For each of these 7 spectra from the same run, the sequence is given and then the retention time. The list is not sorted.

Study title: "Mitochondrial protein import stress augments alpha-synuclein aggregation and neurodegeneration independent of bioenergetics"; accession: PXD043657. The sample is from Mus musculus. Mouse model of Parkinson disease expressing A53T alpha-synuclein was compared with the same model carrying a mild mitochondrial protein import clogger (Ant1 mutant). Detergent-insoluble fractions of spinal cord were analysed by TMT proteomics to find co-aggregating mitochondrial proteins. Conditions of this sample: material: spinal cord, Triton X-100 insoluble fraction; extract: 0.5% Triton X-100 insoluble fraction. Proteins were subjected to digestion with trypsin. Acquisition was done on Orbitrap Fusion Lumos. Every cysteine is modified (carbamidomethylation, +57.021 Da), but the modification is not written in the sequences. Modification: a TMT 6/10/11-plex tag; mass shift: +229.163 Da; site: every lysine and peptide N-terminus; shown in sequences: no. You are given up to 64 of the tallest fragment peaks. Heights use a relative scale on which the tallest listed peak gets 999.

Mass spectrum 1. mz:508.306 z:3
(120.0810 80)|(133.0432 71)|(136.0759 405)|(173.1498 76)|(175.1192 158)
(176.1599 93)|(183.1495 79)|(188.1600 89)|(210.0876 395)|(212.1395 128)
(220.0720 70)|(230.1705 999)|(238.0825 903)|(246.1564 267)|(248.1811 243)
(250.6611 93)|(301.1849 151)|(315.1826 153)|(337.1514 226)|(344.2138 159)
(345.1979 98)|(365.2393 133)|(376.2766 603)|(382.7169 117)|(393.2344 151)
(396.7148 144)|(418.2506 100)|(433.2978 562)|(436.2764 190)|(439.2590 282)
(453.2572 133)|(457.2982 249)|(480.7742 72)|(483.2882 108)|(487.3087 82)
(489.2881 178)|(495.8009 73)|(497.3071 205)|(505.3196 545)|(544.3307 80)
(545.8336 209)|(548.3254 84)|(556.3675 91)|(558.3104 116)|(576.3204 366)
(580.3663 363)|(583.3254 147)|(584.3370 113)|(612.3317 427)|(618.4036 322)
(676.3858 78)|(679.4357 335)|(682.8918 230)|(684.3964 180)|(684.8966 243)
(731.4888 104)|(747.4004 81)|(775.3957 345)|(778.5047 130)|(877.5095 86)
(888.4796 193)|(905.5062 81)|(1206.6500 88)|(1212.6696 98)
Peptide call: NREYLIEK
Est. probability: 99%
Annotation: 136.08 -> imm. Y | 230.17 -> tag ion | 250.66 -> b2++ | 315.18 -> b3++ | 344.21 -> b1 | 376.28 -> y1 | 396.71 -> b4++ | 453.26 -> b5++ | 483.29 -> b2-NH3 | 487.31 -> y2-H2O | 505.32 -> y2 | 612.33 -> b3-NH3 | 618.40 -> y3 | 731.49 -> y4 | 775.40 -> b4-NH3 | 877.51 -> a5 | 888.48 -> b5-NH3 | 905.51 -> b5
RT (min): 64.7

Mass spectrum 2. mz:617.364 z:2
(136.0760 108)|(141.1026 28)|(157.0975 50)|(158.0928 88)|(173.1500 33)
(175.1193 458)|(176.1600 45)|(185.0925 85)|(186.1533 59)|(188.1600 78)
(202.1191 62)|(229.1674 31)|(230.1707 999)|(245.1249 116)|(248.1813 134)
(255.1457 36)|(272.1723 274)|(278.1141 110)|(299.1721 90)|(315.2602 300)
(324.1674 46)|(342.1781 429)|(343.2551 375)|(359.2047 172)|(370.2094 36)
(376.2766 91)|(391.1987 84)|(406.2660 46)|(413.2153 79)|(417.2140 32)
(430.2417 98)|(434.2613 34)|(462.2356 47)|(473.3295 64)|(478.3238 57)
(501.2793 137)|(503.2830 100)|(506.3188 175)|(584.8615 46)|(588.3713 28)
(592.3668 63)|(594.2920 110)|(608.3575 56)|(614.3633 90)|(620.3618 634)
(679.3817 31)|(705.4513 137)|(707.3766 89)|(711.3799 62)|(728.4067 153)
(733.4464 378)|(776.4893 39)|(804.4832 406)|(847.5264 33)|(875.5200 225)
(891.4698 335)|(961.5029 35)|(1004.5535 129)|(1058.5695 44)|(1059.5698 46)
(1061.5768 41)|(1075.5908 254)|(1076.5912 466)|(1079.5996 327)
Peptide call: LYNIAAPSR
Est. probability: 99%
Annotation: 136.08 -> imm. Y | 157.10 -> internal PS-CO | 158.09 -> y1-NH3 | 175.12 -> y1 | 185.09 -> internal PS | 230.17 -> tag ion | 245.12 -> y2-NH3 | 278.11 -> internal YN | 299.17 -> y6-NH3++ | 315.26 -> a1 | 342.18 -> y3-NH3 | 343.26 -> b1 | 359.20 -> y3 | 370.21 -> internal NIAA | 391.20 -> internal YNI | 413.22 -> y4-NH3 | 430.24 -> y4 | 462.24 -> internal YNIA | 478.32 -> a2 | 501.28 -> y5 | 506.32 -> b2 | 592.37 -> a3 | 608.36 -> p-H2O++ | 614.36 -> y6 | 620.36 -> b3 | 705.45 -> a4 | 711.38 -> y7-NH3 | 728.41 -> y7 | 733.45 -> b4 | 776.49 -> a5 | 804.48 -> b5 | 847.53 -> a6 | 875.52 -> b6 | 891.47 -> y8
RT (min): 76.5

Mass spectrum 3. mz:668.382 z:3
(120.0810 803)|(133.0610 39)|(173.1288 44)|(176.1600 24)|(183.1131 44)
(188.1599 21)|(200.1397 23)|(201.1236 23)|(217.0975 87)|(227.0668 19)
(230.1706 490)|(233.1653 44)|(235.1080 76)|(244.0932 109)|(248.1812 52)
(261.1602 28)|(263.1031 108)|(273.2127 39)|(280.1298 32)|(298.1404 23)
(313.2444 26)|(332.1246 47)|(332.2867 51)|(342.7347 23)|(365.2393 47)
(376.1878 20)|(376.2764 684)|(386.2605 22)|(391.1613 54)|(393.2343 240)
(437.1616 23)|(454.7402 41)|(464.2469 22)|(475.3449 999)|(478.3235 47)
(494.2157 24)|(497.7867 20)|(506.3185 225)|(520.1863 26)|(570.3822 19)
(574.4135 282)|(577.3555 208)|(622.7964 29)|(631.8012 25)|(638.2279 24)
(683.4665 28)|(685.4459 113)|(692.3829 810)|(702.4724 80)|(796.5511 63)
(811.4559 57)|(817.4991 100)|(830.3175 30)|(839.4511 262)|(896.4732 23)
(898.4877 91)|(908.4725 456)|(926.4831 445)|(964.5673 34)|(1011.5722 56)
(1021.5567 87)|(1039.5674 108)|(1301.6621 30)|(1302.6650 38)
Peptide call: YIADFSLFDQVVK
Est. probability: 99%
Annotation: 120.08 -> imm. F | 173.13 -> internal SL-CO | 183.11 -> internal SL-H2O | 201.12 -> internal SL | 217.10 -> internal FS-H2O | 230.17 -> tag ion | 233.17 -> internal LF-CO | 235.11 -> internal FS | 244.09 -> internal DQ | 261.16 -> internal LF | 263.10 -> internal DF | 365.24 -> a1 | 376.19 -> internal LFD | 376.28 -> y1 | 391.16 -> internal FDQ | 393.23 -> b1 | 475.34 -> y2 | 478.32 -> a2 | 506.32 -> b2 | 574.41 -> y3 | 577.36 -> b3 | 685.45 -> y4-NH3 | 692.38 -> b4 | 702.47 -> y4 | 811.46 -> a5 | 817.50 -> y5 | 839.45 -> b5 | 898.49 -> a6 | 908.47 -> b6-H2O | 926.48 -> b6 | 964.57 -> y6 | 1011.57 -> a7 | 1021.56 -> b7-H2O | 1039.57 -> b7 | 1301.66 -> b9 | 1302.67 -> b9 isotope
RT (min): 128.2

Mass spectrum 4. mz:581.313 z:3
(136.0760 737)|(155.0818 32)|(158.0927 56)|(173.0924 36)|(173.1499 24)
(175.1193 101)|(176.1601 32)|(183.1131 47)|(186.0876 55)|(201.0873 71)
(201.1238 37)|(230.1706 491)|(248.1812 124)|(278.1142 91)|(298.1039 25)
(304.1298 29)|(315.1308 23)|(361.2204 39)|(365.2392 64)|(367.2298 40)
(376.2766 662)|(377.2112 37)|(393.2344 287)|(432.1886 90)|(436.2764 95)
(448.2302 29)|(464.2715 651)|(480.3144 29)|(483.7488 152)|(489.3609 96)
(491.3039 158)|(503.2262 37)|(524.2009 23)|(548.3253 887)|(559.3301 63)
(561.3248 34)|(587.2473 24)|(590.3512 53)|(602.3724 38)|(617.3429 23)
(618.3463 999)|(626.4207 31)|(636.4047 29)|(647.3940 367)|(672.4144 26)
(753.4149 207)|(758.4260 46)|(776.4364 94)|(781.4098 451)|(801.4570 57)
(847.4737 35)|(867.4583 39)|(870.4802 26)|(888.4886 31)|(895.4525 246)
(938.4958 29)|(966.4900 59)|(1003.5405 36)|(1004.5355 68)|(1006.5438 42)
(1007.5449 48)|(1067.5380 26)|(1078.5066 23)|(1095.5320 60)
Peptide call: YAPGYNAEVGDK
Est. probability: 99%
Annotation: 136.08 -> imm. Y | 155.08 -> internal PG | 158.09 -> internal NA-CO | 173.09 -> internal AE-CO | 186.09 -> internal NA | 201.09 -> internal AE | 230.17 -> tag ion | 278.11 -> internal YN | 315.13 -> internal NAE | 365.24 -> a1 | 376.28 -> y1 | 393.23 -> b1 | 432.19 -> internal PGYN | 436.28 -> a2 | 464.27 -> b2 | 491.30 -> y2 | 503.23 -> internal PGYNA | 548.33 -> y3 | 561.32 -> b3 | 590.35 -> a4 | 618.35 -> b4 | 647.39 -> y4 | 753.41 -> a5 | 758.43 -> y5-H2O | 776.44 -> y5 | 781.41 -> b5 | 847.47 -> y6 | 867.46 -> a6 | 895.45 -> b6 | 938.50 -> a7 | 966.49 -> b7 | 1067.54 -> a8 | 1078.51 -> b8-NH3 | 1095.53 -> b8
Apparently also in the isolation window: SIELESVR (2+), giving 175.12 -> y1 | 361.22 -> y3 | 559.33 -> b3 | 672.41 -> b4 | 801.46 -> b5 | 888.49 -> b6
RT (min): 73.6

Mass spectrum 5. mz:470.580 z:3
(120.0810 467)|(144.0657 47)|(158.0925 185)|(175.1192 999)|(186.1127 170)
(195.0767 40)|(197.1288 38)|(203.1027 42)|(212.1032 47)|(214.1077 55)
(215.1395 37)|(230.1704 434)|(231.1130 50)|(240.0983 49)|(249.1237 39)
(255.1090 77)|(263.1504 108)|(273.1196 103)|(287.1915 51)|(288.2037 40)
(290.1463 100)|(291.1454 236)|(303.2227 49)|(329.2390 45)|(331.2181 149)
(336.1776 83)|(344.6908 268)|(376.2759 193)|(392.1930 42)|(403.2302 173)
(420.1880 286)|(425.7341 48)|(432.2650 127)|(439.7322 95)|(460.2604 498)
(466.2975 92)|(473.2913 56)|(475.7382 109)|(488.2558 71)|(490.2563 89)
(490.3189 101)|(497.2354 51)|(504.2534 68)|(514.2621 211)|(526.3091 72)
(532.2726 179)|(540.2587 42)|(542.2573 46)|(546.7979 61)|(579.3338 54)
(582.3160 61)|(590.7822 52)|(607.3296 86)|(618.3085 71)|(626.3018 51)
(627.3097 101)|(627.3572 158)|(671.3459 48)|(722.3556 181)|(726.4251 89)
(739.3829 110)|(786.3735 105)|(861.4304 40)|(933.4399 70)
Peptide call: TEFDRELDR
Est. probability: 99%
Annotation: 120.08 -> imm. F | 158.09 -> y1-NH3 | 175.12 -> y1 | 230.17 -> tag ion | 273.12 -> y2-NH3 | 290.15 -> y2 | 303.22 -> a1 | 331.22 -> b1 | 336.18 -> y5-NH3++ | 344.69 -> y5++ | 403.23 -> y3 | 432.27 -> a2 | 439.73 -> b5++ | 460.26 -> b2 | 475.74 -> y7++ | 504.25 -> b6++ | 514.26 -> y4-H2O | 532.27 -> y4 | 540.26 -> y8++ | 579.33 -> a3 | 607.33 -> b3 | 618.31 -> b8++ | 671.35 -> y5-NH3 | 722.36 -> b4 | 786.37 -> y6-NH3 | 861.43 -> b5-NH3 | 933.44 -> y7-NH3
RT (min): 54.9

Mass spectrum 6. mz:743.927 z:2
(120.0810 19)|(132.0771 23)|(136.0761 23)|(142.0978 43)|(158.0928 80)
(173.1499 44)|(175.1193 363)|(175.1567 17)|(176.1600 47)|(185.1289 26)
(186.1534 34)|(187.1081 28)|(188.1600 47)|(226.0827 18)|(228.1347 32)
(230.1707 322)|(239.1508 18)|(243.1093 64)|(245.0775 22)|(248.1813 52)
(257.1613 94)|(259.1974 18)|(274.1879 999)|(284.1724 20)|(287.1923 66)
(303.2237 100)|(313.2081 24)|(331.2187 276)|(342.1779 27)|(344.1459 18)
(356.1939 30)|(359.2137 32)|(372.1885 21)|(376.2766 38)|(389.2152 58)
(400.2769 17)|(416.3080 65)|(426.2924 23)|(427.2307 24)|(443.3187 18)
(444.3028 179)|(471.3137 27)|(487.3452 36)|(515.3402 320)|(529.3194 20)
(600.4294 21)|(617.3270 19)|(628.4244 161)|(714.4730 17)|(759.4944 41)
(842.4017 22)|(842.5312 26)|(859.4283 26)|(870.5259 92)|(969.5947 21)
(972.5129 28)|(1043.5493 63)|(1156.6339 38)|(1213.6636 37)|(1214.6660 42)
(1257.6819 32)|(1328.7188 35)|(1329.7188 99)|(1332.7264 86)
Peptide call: TIALNQVEDVR
Est. probability: 99%
Annotation: 158.09 -> y1-NH3 | 175.12 -> y1 | 185.13 -> internal IA | 228.13 -> internal LN | 230.17 -> tag ion | 243.11 -> internal NQ | 245.08 -> internal ED | 257.16 -> y2-NH3 | 274.19 -> y2 | 303.22 -> a1 | 331.22 -> b1 | 342.18 -> internal NQV | 344.15 -> internal VED | 356.19 -> internal LNQ | 372.19 -> y3-NH3 | 389.22 -> y3 | 416.31 -> a2 | 426.29 -> b2-H2O | 427.23 -> internal ALNQ | 444.30 -> b2 | 487.35 -> a3 | 515.34 -> b3 | 600.43 -> a4 | 617.33 -> y5 | 628.42 -> b4 | 842.40 -> y7-NH3 | 842.53 -> a6 | 859.43 -> y7 | 870.53 -> b6 | 969.59 -> b7 | 972.51 -> y8 | 1043.55 -> y9 | 1156.63 -> y10 | 1213.66 -> b9 | 1214.67 -> b9 isotope
RT (min): 82.2

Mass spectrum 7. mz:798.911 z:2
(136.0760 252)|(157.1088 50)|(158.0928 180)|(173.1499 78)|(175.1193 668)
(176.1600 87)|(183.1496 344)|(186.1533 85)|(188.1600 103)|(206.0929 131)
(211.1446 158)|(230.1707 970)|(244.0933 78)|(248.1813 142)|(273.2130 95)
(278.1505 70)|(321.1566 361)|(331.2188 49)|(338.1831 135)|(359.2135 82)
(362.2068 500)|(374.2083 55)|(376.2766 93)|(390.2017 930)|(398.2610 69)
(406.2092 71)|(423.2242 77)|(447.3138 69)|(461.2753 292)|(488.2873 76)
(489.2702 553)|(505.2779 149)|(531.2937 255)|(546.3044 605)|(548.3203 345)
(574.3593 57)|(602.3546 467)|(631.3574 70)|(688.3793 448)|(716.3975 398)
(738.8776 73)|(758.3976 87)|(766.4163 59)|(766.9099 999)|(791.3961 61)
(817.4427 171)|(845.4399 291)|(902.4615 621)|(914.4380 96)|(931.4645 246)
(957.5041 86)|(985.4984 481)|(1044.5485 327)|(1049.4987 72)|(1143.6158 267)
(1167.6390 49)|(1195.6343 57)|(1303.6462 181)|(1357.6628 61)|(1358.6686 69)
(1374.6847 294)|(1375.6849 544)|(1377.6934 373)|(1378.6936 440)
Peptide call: CVLNEGM(ox)PIYR
Est. probability: 99%
Annotation: 136.08 -> imm. Y | 157.11 -> y1-H2O | 158.09 -> y1-NH3 | 175.12 -> y1 | 183.15 -> internal PI-CO | 211.14 -> internal PI | 230.17 -> tag ion | 244.09 -> internal NE | 321.16 -> y2-NH3 | 338.18 -> y2 | 362.21 -> a1 | 374.21 -> internal PIY | 390.20 -> b1 | 461.28 -> a2 | 489.27 -> b2 | 531.29 -> y4-NH3 | 548.32 -> y4 | 574.36 -> a3 | 602.35 -> b3 | 631.36 -> y5-CH4SO | 688.38 -> y6-CH4SO | 716.40 -> b4 | 766.91 -> p-CH4SO++ | 817.44 -> a5 | 845.44 -> b5 | 902.46 -> b6 | 931.46 -> y8-CH4SO | 985.50 -> b7-CH4SO | 1044.55 -> y9-CH4SO | 1049.50 -> b7 | 1143.62 -> y10-CH4SO | 1195.63 -> b9-CH4SO
RT (min): 74.8